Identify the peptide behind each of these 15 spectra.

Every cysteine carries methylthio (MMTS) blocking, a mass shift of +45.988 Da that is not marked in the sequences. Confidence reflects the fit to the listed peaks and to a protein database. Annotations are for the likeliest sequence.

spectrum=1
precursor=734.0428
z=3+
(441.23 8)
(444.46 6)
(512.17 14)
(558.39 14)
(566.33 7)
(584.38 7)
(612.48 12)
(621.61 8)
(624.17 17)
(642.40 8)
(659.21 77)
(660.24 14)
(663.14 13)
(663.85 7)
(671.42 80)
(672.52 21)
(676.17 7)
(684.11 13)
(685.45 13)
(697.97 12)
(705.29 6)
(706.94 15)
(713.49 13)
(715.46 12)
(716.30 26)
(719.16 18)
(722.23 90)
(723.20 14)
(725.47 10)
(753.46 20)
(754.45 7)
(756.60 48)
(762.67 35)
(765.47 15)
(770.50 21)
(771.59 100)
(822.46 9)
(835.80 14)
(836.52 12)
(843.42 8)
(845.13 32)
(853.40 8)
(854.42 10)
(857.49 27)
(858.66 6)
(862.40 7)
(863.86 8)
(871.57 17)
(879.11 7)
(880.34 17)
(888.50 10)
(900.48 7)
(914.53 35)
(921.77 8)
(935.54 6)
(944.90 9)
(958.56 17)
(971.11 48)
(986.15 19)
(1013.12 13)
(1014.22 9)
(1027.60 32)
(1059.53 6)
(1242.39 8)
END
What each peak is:
  444.46 y4+
  558.39 y5+
  671.42 y6+
  770.50 y7+
  857.49 y8+
  958.56 y9+
  1059.53 y10+
  566.33 y11++
  771.59 y16++
  845.13 y17++
  880.34 y18++
  441.23 b3+
  512.17 b4+
  659.21 b5+
  843.42 b7+
  900.48 b8+
  1242.39 b12+
  621.61 b12++
  716.30 b14++
  765.47 b15++
  879.11 b17++
  914.53 b18++
  971.11 b19++
  1027.60 b20++
  753.46 y7-NH3+
  935.54 y19-H2O++
  706.94 b14-H2O++
  756.60 b15-H2O++
  660.24 b5+ iso1
  754.45 y7-NH3+ iso1
  858.66 y8+ iso1
Matches:
#1 YCQAFPSGLGATTSVINALLK 99%

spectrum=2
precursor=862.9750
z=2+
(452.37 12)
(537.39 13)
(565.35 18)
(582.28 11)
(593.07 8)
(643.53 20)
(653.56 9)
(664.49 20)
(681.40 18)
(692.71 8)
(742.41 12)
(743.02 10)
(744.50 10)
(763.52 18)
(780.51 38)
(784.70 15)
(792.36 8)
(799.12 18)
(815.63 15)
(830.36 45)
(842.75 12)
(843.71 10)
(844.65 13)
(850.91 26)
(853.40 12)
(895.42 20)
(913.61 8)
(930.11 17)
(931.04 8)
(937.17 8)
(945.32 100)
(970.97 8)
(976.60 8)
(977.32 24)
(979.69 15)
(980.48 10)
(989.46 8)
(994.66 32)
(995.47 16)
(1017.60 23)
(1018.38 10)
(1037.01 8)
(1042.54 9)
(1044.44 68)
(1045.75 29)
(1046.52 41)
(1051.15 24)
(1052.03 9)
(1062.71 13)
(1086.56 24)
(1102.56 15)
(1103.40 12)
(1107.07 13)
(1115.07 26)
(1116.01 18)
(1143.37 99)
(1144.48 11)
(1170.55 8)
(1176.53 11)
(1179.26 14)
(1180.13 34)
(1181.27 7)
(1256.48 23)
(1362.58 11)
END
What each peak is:
  830.36 y7+
  945.32 y8+
  1044.44 y9+
  1143.37 y10+
  1256.48 y11+
  582.28 b6+
  681.40 b7+
  780.51 b8+
  895.42 b9+
  1362.58 b13+
  1144.48 y10+ iso1
Matches:
#1 GLLNAIVVDPEQIDTK 90%

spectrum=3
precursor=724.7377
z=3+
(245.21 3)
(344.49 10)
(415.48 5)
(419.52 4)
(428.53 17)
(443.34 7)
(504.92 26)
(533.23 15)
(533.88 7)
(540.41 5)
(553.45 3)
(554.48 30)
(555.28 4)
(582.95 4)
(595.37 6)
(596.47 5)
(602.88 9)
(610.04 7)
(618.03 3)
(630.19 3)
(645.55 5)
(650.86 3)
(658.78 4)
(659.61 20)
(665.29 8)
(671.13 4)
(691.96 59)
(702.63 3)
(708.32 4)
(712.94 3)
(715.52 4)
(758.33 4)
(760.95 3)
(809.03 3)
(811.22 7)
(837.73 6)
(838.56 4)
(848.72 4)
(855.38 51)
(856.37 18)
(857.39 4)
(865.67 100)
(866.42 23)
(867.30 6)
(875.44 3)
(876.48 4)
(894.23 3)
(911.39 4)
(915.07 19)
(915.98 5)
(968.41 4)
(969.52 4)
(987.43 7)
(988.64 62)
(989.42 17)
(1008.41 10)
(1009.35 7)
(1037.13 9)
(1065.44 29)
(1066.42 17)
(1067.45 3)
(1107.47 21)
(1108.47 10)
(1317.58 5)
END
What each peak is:
  758.33 y6+
  855.38 y7+
  428.53 y7++
  968.41 y8+
  1065.44 y9+
  533.23 y9++
  582.95 y10++
  865.67 y15++
  915.07 y16++
  988.64 y17++
  1037.13 y18++
  691.96 y18+++
  1008.41 b9+
  504.92 b9++
  1107.47 b10+
  554.48 b10++
  602.88 b11++
  1317.58 b12+
  659.61 b12++ or y17+++
  856.37 y7+ iso1
  1009.35 b9+ iso1
  1066.42 y9+ iso1
  1108.47 b10+ iso1
Matches:
#1 VPFVPRPSQVPLPYTVYGR 99%

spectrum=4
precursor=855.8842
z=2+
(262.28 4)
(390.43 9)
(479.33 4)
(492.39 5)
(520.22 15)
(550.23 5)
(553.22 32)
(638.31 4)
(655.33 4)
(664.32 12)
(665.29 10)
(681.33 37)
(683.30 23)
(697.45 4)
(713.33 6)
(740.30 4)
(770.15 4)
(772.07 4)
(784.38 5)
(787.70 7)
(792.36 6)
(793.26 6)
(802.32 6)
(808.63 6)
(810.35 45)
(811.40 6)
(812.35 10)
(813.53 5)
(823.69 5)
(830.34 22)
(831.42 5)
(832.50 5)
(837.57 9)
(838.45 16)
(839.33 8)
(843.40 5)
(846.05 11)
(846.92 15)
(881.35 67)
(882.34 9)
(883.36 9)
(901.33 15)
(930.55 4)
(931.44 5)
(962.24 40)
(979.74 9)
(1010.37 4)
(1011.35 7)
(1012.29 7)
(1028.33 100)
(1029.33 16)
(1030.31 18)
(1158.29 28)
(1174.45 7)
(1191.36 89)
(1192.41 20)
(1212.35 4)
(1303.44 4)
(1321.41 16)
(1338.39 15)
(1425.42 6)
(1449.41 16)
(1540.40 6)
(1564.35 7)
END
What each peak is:
  262.28 y2+
  553.22 y4+
  681.33 y5+
  810.35 y6+
  881.35 y7+
  1028.33 y8+
  1191.36 y9+
  1338.39 y10+
  1425.42 y11+
  713.33 y11++
  1540.40 y12+
  520.22 b5+
  683.30 b6+
  830.34 b7+
  901.33 b8+
  1030.31 b9+
  1158.29 b10+
  1321.41 b11+
  1449.41 b12+
  664.32 y5-NH3+
  792.36 y6-H2O+
  793.26 y6-NH3+
  1010.37 y8-H2O+
  1011.35 y8-NH3+
  1174.45 y9-NH3+
  812.35 b7-H2O+
  883.36 b8-H2O+
  1012.29 b9-H2O+
  1303.44 b11-H2O+
  655.33 a6+
  802.32 a7+
  846.92 parent-H2O++
  811.40 y6+ iso1
  813.53 b7-H2O+ iso1
  831.42 b7+ iso1
  882.34 y7+ iso1
  1029.33 y8+ iso1
  1192.41 y9+ iso1
Matches:
#1 VADSFYFAEQYQDK 99%

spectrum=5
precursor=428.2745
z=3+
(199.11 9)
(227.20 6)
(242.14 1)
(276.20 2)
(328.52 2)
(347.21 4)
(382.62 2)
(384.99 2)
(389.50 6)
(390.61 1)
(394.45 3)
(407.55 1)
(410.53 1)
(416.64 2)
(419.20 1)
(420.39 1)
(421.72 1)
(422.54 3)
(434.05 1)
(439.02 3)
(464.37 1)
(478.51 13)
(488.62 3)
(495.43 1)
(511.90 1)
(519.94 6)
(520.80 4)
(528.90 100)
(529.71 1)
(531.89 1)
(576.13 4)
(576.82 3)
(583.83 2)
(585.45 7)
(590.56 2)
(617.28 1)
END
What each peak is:
  276.20 y2+
  389.50 y3+
  478.51 y8++
  528.90 y9++
  585.45 y10++
  227.20 b2+
  328.52 b3+
  439.02 b8-H2O++
  199.11 a2+
  422.54 parent-H2O+++
  390.61 y3+ iso1
Matches:
#1 IITPLKDIITR 99%

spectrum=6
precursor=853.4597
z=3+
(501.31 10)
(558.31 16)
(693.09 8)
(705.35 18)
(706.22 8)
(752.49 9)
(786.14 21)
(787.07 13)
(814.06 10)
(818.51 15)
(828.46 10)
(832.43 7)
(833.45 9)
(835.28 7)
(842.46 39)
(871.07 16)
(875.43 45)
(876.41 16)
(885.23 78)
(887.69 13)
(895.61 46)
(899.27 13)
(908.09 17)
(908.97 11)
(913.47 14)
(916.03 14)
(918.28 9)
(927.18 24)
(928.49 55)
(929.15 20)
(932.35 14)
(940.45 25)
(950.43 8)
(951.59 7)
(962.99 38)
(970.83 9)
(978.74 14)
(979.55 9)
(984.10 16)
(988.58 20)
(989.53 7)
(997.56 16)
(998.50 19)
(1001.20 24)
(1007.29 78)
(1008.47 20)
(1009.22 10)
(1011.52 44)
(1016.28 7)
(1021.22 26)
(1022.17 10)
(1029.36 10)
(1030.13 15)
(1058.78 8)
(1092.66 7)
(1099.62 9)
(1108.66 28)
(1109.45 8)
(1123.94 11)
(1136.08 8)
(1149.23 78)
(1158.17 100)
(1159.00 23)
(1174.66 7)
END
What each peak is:
  501.31 y5+
  558.31 y6+
  705.35 y7+
  818.51 y8+
  875.43 y9+
  988.58 y10+
  1174.66 y11+
  814.06 y15++
  1092.66 y20++
  932.35 b8+
  693.09 b12++
  786.14 b13++
  842.46 b14++
  1001.20 b17++
  1108.66 b20++
  1158.17 b21++
  1011.52 b9-H2O+
  1149.23 b21-H2O++
  1029.36 b9+ or b18++
  706.22 y7+ iso1
  876.41 y9+ iso1
  989.53 y10+ iso1
Matches:
#1 VKM[Oxidation]GEEELPELIWIGLFGGTVPK 99%

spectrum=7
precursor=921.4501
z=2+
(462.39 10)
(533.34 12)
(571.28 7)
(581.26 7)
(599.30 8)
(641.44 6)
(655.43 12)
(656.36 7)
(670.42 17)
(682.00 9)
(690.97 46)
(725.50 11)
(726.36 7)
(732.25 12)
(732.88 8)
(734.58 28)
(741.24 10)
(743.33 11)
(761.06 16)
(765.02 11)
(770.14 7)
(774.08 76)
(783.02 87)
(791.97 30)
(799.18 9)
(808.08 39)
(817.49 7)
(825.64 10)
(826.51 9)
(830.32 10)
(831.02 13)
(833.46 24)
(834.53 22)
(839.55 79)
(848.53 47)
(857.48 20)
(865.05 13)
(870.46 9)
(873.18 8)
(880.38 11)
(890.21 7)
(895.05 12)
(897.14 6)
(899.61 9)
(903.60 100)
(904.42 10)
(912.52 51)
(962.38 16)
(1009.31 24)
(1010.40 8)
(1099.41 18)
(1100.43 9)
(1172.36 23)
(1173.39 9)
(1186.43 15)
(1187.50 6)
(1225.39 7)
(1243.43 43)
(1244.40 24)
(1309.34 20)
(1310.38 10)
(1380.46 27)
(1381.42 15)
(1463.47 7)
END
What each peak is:
  833.46 y7+
  962.38 y8+
  1099.41 y9+
  1186.43 y10+
  1243.43 y11+
  808.08 y14++
  865.05 y15++
  599.30 b5+
  743.33 b7+
  880.38 b8+
  1009.31 b9+
  1172.36 b10+
  1309.34 b11+
  741.24 b13++
  791.97 b14++
  848.53 b15++
  1225.39 y11-H2O+
  581.26 b5-H2O+
  1463.47 b13-H2O+
  571.28 a5+
  690.97 y12++ or b12++
  1380.46 b12+ or y12+
  912.52 parent-H2O++
  1010.40 b9+ iso1
  1100.43 y9+ iso1
  1173.39 b10+ iso1
  1187.50 y10+ iso1
  1244.40 y11+ iso1
  1310.38 b11+ iso1
Matches:
#1 LNFSHGSHEYHATTIK 99%

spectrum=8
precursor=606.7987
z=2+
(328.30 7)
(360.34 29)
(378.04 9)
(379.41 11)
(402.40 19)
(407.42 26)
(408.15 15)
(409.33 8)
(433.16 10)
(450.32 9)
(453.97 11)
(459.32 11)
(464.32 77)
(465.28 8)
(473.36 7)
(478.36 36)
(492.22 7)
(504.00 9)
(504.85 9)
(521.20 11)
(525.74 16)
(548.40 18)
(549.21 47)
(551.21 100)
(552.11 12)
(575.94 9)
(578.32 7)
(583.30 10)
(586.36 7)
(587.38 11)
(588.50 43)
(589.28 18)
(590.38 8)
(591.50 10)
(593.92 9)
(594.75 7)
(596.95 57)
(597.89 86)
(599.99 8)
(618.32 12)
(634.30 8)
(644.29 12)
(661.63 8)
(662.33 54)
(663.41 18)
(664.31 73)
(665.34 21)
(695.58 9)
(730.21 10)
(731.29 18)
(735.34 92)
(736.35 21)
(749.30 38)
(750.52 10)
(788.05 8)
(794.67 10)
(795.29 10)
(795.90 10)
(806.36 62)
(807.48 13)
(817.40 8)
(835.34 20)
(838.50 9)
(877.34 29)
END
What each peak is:
  464.32 y4+
  551.21 y5+
  664.31 y6+
  735.34 y7+
  806.36 y8+
  877.34 y9+
  504.85 y10++
  478.36 b5+
  549.21 b6+
  662.33 b7+
  749.30 b8+
  644.29 b7-H2O+
  731.29 b8-H2O+
  634.30 a7+
  597.89 parent-H2O++
  465.28 y4+ iso1
  552.11 y5+ iso1
  663.41 b7+ iso1
  665.34 y6+ iso1
  736.35 y7+ iso1
  807.48 y8+ iso1
Matches:
#1 FGMAAALSGTMR 99%

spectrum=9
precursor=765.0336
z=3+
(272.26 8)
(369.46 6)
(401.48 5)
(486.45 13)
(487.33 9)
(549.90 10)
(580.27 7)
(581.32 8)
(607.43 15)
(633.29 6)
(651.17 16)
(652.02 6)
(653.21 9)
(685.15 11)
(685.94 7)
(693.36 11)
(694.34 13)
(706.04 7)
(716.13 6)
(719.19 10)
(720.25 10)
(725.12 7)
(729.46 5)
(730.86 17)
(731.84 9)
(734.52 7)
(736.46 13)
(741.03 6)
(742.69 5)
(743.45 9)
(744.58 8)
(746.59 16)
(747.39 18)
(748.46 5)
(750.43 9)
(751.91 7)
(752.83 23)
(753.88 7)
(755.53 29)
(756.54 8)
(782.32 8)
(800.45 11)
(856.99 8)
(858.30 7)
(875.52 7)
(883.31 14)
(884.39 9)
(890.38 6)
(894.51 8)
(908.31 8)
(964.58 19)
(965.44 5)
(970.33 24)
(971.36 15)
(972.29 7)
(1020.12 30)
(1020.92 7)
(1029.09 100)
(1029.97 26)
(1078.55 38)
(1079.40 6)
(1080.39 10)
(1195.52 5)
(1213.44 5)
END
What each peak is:
  580.27 y4+
  651.17 y5+
  782.32 y6+
  883.31 y7+
  970.33 y8+
  549.90 y9++
  1213.44 y10+
  607.43 y10++
  693.36 y12++
  800.45 y14++
  856.99 y15++
  964.58 y17++
  1029.09 y18++
  1078.55 y19++
  694.34 b6+
  908.31 b8+
  965.44 b9+
  1080.39 b10+
  1195.52 b11+
  706.04 b13++
  633.29 y5-H2O+
  1020.12 y18-H2O++
  890.38 b8-H2O+
  653.21 b12-H2O++
  747.39 b14-H2O++
  652.02 y5+ iso1
  884.39 y7+ iso1
  971.36 y8+ iso1
Matches:
#1 HVESQITLGDDKSTMAQYNR 99%

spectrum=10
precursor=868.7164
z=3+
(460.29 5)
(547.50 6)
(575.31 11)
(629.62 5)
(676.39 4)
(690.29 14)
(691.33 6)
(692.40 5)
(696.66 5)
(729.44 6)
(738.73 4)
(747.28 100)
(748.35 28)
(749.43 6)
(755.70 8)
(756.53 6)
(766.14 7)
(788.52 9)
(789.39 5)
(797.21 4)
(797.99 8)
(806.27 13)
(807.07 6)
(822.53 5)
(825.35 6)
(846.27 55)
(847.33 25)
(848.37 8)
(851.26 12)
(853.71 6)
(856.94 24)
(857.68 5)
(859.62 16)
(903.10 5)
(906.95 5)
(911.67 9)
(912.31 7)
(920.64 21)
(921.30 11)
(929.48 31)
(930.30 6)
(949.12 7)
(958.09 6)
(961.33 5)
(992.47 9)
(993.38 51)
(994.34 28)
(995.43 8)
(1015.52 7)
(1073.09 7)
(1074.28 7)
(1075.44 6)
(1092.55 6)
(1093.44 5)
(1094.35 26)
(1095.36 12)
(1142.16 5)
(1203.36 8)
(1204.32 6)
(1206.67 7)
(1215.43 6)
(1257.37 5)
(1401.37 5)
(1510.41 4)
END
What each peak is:
  460.29 y4+
  575.31 y5+
  690.29 y6+
  747.28 y7+
  846.27 y8+
  993.38 y9+
  1094.35 y10+
  1257.37 y11+
  822.53 y15++
  676.39 b6+
  961.33 b9+
  1074.28 b10+
  1203.36 b11+
  755.70 b14++
  806.27 b15++
  929.48 b17++
  958.09 b18++
  1015.52 b19++
  1073.09 b20++
  1215.43 b23++
  920.64 b17-H2O++
  691.33 y6+ iso1
  748.35 y7+ iso1
  994.34 y9+ iso1
  1075.44 b10+ iso1
  1095.36 y10+ iso1
  1204.32 b11+ iso1
Matches:
#1 SEKSDENGNIEGSYTFVGDDGVER 99%

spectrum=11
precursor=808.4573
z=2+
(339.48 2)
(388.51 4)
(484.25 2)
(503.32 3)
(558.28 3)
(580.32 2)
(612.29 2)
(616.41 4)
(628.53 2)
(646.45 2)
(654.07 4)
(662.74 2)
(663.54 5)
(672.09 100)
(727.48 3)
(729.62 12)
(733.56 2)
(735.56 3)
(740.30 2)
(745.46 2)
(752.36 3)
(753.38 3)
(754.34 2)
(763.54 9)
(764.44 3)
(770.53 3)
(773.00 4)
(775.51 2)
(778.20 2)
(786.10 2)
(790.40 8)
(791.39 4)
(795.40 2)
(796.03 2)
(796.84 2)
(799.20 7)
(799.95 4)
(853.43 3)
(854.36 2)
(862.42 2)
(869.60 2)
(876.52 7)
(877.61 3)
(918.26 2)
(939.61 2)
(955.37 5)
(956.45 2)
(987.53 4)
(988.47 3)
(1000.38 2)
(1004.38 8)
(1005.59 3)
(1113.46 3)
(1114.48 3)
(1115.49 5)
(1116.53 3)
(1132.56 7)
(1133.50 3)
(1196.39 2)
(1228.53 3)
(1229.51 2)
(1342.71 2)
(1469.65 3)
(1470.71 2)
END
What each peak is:
  503.32 y4+
  616.41 y5+
  763.54 y6+
  876.52 y7+
  1004.38 y8+
  1132.56 y9+
  1342.71 y11+
  672.09 y11++
  729.62 y12++
  773.00 y13++
  612.29 b6+
  740.30 b7+
  853.43 b8+
  1000.38 b9+
  1113.46 b10+
  1228.53 b11+
  1469.65 b13+
  987.53 y8-NH3+
  764.44 y6+ iso1
  854.36 b8+ iso1
  877.61 y7+ iso1
  988.47 y8-NH3+ iso1
  1133.50 y9+ iso1
  1229.51 b11+ iso1
  1470.71 b13+ iso1
Matches:
#1 ASDPIQQLFLDKLK 99%

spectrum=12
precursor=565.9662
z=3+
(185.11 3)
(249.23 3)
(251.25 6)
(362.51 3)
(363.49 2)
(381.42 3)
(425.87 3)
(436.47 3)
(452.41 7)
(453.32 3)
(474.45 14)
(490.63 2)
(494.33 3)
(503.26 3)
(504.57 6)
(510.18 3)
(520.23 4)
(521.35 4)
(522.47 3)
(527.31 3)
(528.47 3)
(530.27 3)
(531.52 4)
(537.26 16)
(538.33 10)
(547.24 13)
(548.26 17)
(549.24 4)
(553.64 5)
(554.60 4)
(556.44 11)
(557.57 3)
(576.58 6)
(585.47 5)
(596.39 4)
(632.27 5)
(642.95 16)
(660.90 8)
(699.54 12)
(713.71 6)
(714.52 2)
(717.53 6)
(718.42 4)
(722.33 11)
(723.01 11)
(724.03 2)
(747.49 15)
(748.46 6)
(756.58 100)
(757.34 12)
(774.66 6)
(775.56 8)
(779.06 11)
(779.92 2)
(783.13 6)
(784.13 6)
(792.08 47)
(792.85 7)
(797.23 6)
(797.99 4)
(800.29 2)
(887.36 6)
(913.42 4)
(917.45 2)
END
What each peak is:
  503.26 y4+
  585.47 y9++
  642.95 y10++
  699.54 y11++
  756.58 y12++
  792.08 y13++
  185.11 b2+
  527.31 b5+
  747.49 y12-H2O++
Matches:
#1 IANLDQHWSQLKDK 99%

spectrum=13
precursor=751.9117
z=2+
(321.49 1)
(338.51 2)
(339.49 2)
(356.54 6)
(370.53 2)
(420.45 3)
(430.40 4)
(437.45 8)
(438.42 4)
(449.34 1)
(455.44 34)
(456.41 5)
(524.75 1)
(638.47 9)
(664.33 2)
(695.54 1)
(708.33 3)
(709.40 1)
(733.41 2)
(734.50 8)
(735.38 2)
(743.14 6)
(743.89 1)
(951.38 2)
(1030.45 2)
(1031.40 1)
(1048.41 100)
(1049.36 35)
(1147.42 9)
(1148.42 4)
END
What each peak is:
  664.33 y6+
  1048.41 y10+
  1147.42 y11+
  638.47 y12++
  455.44 b4+
  420.45 b8++
  733.41 y7-H2O+
  437.45 b4-H2O+
  734.50 b7-H2O+
  743.14 parent-H2O++
  456.41 b4+ iso1
  1049.36 y10+ iso1
  1148.42 y11+ iso1
Matches:
#1 LNKVPSISSQSQSK 99%

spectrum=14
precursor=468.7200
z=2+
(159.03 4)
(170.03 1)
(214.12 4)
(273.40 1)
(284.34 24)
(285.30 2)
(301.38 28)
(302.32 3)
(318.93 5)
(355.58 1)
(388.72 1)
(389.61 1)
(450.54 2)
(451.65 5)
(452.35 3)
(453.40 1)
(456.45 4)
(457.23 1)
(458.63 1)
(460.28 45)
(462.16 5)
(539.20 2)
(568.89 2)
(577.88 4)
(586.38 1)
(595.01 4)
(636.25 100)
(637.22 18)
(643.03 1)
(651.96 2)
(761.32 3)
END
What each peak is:
  452.35 y3+
  539.20 y4+
  636.25 y5+
  318.93 y5++
  301.38 b2+
  284.34 b2-NH3+
  453.40 y3+ iso1
  637.22 y5+ iso1
Matches:
#1 WNPSYNR 90%

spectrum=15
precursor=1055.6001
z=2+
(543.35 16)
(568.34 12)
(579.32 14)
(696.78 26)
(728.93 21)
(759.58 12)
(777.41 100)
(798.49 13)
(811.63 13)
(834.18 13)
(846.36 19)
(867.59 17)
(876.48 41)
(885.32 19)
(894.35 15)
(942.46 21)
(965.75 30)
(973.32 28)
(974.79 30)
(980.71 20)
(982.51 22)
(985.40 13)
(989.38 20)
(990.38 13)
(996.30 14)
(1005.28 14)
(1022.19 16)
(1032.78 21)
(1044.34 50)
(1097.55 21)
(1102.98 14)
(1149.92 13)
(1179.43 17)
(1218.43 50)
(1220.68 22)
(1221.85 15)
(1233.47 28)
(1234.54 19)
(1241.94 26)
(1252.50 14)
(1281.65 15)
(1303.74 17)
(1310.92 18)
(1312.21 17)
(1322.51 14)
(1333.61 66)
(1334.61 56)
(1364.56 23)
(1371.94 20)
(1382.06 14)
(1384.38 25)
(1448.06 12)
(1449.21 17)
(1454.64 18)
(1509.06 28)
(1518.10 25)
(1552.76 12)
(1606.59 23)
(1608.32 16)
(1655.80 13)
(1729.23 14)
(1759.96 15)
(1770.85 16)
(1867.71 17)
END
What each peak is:
  777.41 y7+
  876.48 y8+
  989.38 y9+
  1333.61 b12+
  1759.96 b16+
  1655.80 y15-NH3+
  990.38 y9+ iso1
  1334.61 b12+ iso1
Matches:
#1 VQIPELQAEIIVPDLTGFK 90%

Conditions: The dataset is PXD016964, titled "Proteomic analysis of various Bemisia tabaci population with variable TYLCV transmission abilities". Source species: Bemisia tabaci. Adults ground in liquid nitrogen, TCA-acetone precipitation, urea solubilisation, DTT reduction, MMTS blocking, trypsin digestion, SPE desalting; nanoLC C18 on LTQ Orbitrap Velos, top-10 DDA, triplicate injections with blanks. Sample conditions: material: whole adult insects; medium: cotton seedlings. Digested with trypsin. MS/MS acquired on LTQ Orbitrap Velos. MS2 resolution: low (0.5 m/z tolerance).